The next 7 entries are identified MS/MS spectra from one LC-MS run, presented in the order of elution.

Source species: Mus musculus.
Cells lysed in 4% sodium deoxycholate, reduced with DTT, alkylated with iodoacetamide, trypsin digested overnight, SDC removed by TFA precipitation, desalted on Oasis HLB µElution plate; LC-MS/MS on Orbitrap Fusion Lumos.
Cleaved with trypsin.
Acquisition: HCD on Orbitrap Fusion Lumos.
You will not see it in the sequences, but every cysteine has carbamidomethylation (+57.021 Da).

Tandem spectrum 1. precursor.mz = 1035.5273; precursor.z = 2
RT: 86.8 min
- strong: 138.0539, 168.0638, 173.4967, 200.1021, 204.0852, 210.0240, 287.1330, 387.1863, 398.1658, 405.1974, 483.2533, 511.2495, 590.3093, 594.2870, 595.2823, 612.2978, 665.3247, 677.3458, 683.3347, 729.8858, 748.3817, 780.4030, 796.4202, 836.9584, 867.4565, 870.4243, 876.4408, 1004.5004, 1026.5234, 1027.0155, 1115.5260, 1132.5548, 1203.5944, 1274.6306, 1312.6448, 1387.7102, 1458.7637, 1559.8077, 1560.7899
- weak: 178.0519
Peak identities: 665.32 is b7-18, 398.17 is b4, 594.29 is b6-18, 1274.63 is y12, 1203.59 is y11, 511.25 is b5, 612.30 is b6, 683.33 is b7, 867.46 is b9, 1387.71 is y13, 677.35 is y6, 796.42 is b8, 1458.76 is y14, 1027.02 is parent-17^2, 1132.55 is y10, 590.31 is y5, 748.38 is y7, 1004.50 is y9, 200.10 is internal AQ, 287.13 is internal SAQ, 1559.81 is y15, 780.40 is y15^2, 405.20 is y3, 729.89 is y14^2, 876.44 is y8, 483.25 is a5, 1115.53 is y10-17, 387.19 is y3-18, 1026.52 is parent-18^2
Proposed peptide: [Gln->pyro-Glu]-QSAQLTALAAQQQASGKEEK
Certainty: firm, 99%

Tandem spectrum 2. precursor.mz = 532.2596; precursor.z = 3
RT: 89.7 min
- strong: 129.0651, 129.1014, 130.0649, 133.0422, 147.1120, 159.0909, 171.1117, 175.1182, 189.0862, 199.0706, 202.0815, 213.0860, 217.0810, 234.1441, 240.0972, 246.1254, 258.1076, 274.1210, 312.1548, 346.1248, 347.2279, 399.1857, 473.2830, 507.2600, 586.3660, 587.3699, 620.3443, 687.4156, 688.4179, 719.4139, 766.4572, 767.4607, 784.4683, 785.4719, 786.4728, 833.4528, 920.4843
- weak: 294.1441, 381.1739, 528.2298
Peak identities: 620.34 is y5, 507.26 is y4, 234.14 is y2, 719.41 is y6, 347.23 is y3, 133.04 is imm. C(cam), 346.12 is internal SEE, 833.45 is y7, 213.09 is b2-18, 147.11 is y1, 312.15 is b3-18, 920.48 is y8, 129.10 is y1-18, 399.19 is b4-18, 528.23 is b5-18
Proposed peptide: ETVSEESNVLCLSK
Certainty: firm, 99%

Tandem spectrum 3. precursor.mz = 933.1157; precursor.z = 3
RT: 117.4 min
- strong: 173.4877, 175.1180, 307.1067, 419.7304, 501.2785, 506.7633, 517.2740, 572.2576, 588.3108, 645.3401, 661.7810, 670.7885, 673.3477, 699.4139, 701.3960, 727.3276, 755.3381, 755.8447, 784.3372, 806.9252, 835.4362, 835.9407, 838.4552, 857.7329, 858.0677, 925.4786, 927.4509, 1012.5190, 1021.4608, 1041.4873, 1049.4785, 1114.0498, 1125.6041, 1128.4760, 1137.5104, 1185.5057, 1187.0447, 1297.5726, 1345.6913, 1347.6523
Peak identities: 1012.52 is y9, 1128.48 is b9, 588.31 is y5, 835.94 is y16^2 13C, 1345.69 is y12, 701.40 is y6, 1125.60 is y10, 835.44 is y16^2, 572.26 is b4, 784.34 is b6, 175.12 is y1, 661.78 is b12-17^2, 838.46 is y7, 925.48 is y8, 506.76 is y9^2, 673.35 is y12^2, 806.93 is y15^2, 1185.51 is b10, 419.73 is y7^2, 755.84 is b14^2 13C, 755.34 is b14^2, 517.27 is y4
Proposed peptide: NWRDPDQTDGPGLGYLSSHIANVER
Certainty: firm, 99%

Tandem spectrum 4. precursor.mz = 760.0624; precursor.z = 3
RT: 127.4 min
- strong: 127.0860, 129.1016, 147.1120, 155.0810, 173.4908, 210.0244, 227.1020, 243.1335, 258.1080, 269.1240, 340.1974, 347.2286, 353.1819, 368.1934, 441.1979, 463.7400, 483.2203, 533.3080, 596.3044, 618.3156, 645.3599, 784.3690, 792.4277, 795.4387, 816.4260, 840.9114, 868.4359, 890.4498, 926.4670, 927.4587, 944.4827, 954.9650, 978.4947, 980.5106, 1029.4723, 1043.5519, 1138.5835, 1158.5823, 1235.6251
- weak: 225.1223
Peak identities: 816.43 is y7, 927.46 is y8-17, 944.48 is y8, 618.32 is b12^2, 147.11 is y1, 129.10 is y1-18, 340.20 is a4, 795.44 is b8, 1158.58 is y10, 227.10 is internal PE, 347.23 is y3, 368.19 is b4, 483.22 is b5, 596.30 is b6, 155.08 is b2, 269.12 is b3, 1043.55 is y9, 463.74 is y8-18^2, 127.09 is a2, 1235.63 is b12, 926.47 is y8-18, 441.20 is internal PEVD, 533.31 is y4
Proposed peptide: GPNVDIKAPEVDVQGPEWSLK
Certainty: firm, 99%
Further peaks fit a co-eluting peptide: AALQENECLLASSTFAQAEVK (3+), giving 645.36 is y6, 792.43 is y7, 980.51 is y9, 1029.47 is b9

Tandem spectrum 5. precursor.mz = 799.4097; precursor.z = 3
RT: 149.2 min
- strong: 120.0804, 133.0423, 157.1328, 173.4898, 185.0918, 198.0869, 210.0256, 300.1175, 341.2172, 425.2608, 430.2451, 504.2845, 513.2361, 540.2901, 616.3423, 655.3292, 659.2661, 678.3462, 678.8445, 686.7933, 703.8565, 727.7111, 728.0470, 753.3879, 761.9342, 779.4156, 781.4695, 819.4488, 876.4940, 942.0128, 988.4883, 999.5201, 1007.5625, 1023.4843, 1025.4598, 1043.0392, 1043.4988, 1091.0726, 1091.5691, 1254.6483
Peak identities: 1007.56 is y8, 728.05 is y19^3 13C, 504.28 is y8^2, 1091.57 is y19^2 13C, 727.71 is y19^3, 300.12 is internal PSD, 425.26 is y3, 819.45 is y14^2, 198.09 is b3-18, 1091.07 is y19^2, 781.47 is y6, 761.93 is y13^2, 540.29 is y4
Proposed peptide: GSAPSDMLDSLTTIPELKDHLR
Certainty: good, 90%

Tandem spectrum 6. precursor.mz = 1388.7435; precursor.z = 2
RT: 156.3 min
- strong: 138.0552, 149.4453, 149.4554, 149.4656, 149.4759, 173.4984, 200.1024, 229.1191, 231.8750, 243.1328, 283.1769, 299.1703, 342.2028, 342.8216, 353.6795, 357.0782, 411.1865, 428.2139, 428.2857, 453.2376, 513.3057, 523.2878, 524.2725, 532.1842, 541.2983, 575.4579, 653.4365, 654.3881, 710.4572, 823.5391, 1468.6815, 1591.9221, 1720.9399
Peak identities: 541.30 is b5, 428.21 is b4, 200.10 is b2, 710.46 is y7, 428.29 is y4, 299.17 is b3, 1591.92 is y15, 342.20 is internal VEI, 654.39 is b6, 823.54 is y8, 653.44 is y6, 513.31 is a5, 523.29 is b5-18, 524.27 is b5-17, 229.12 is internal VE, 411.19 is b4-17, 283.18 is internal GPK, 243.13 is internal EI
Proposed peptide: AQVEIITDGEEPAEMIQVLGPKPALK
Certainty: good, 90%

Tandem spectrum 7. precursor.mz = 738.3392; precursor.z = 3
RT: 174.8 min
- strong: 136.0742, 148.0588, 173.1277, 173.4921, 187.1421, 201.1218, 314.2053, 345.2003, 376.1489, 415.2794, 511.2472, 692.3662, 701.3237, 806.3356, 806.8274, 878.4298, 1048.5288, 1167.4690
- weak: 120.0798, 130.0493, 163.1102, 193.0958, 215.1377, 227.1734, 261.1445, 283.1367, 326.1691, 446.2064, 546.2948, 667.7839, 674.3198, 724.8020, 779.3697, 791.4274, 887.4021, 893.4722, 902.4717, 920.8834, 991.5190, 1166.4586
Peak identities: 148.06 is y1, 136.07 is imm. Y, 806.34 is b15^2, 1167.47 is b11 13C, 193.10 is a2, 724.80 is b14^2, 1166.46 is b11, 261.14 is y2, 667.78 is b13^2, 130.05 is y1-18, 120.08 is imm. F
Proposed peptide: GYGPDGHFGMFPANYVELIE
Certainty: good, 90%